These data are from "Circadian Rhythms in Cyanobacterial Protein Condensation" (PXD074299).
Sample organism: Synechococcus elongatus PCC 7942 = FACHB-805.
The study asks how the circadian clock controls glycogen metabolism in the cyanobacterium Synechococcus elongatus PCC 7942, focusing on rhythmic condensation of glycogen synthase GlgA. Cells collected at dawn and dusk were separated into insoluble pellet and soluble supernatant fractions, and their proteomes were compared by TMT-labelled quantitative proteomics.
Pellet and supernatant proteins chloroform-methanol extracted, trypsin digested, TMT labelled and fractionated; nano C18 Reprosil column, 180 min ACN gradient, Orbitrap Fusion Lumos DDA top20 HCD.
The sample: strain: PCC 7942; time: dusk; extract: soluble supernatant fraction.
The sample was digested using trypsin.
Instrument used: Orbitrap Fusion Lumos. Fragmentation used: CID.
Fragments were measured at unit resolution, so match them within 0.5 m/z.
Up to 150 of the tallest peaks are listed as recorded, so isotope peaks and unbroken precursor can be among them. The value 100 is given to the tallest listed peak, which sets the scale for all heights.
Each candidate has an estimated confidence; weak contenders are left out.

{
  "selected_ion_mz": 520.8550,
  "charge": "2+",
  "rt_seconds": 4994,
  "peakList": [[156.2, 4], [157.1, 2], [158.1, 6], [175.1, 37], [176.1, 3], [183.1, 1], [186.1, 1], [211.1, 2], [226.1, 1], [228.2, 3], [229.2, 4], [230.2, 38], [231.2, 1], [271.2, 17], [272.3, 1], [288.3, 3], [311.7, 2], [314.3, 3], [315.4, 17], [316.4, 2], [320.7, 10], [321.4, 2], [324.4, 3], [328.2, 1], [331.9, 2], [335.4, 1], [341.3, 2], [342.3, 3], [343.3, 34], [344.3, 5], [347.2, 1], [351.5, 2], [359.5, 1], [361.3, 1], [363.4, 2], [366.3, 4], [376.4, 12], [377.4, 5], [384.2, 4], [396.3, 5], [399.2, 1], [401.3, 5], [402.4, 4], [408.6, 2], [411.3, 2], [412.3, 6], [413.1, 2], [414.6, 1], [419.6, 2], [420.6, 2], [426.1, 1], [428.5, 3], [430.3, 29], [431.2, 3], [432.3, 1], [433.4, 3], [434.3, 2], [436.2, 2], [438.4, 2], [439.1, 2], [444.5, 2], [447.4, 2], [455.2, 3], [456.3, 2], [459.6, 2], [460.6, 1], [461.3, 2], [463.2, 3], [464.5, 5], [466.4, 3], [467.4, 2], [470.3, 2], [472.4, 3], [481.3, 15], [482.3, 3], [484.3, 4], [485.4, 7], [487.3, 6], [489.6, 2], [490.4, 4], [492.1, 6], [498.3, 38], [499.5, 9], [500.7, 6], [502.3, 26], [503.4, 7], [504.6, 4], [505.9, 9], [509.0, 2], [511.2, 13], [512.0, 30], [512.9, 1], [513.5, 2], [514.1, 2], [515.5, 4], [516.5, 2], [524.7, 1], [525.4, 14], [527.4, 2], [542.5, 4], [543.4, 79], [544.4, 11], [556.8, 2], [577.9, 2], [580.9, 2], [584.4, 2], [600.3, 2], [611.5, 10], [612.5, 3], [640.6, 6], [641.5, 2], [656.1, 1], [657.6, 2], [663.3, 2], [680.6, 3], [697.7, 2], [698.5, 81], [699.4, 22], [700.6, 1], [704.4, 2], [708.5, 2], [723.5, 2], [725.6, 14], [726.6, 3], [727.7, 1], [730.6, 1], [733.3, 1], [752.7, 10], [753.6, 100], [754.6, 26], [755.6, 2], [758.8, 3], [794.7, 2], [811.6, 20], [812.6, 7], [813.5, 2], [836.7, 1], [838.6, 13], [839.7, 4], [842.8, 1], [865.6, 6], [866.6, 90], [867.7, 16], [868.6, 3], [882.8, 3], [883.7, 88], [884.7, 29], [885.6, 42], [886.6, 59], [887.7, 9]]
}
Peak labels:
175.1  y1 +R
288.3  y2 +I
401.3  y3 +L
498.3  y4 +P
611.5  y5 +L
698.5  y6 +S
343.3  b1 +(tmt)-L
430.3  b2 +S
543.4  b3 +L
753.6  b5 +PL
866.6  b6 +I
158.1  y1-NH3
271.2  y2-NH3
384.2  y3-NH3
481.3  y4-NH3
412.3  b2-H2O
525.4  b3-H2O
315.4  a1
838.6  a6
512.0  precursor-H2O 2+
413.1  b2-H2O M+1
431.2  b2 M+1
482.3  y4-NH3 M+1
499.5  y4 M+1
544.4  b3 M+1
612.5  y5 M+1
699.4  y6 M+1
754.6  b5 M+1
867.7  b6 M+1
Peptide call: (tmt)-LSLPLIR
Confidence in the match: low
Lower-ranked matches: (tmt)-LSLPLLR - low
I/L variants: identical fragment masses.
Measured neutral mass: 1039.695 Da